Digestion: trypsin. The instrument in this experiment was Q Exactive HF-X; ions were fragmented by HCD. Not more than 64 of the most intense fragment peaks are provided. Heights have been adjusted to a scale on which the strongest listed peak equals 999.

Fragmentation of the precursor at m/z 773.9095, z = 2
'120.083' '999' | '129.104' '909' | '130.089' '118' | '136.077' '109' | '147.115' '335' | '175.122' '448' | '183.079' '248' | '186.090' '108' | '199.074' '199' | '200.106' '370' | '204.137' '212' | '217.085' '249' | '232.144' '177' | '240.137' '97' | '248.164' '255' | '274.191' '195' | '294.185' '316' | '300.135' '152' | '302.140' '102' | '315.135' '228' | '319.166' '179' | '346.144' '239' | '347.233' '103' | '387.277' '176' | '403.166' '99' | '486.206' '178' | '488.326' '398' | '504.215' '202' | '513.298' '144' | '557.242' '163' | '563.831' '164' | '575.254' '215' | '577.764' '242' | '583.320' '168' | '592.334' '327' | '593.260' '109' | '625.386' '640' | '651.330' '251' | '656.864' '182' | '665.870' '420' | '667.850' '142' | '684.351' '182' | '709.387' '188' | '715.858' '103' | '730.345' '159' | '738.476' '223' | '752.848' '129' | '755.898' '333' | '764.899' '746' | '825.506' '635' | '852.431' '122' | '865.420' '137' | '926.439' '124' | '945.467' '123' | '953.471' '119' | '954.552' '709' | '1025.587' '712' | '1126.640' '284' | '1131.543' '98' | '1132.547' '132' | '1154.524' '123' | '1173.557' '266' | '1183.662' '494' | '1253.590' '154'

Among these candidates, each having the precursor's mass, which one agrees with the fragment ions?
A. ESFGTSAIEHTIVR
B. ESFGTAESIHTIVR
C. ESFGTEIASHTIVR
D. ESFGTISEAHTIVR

B, i.e. ESFGTAESIHTIVR.

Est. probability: 99%
Assignments: 120.083 [Imm-F], 175.122 [y1], 199.074 [b2-H2O], 217.085 [b2], 274.191 [y2], 302.140 [internal TAE], 346.144 [b3-H2O], 387.277 [y3], 403.166 [b4-H2O], 488.326 [y4], 504.215 [b5-H2O], 513.298 [y9++], 575.254 [b6-H2O], 592.334 [y11++], 593.260 [b6], 625.386 [y5], 656.864 [y12-H2O++], 665.870 [y12++], 709.387 [y13++], 738.476 [y6], 764.899 [p-H2O++], 825.506 [y7], 954.552 [y8], 1025.587 [y9], 1126.640 [y10], 1183.662 [y11]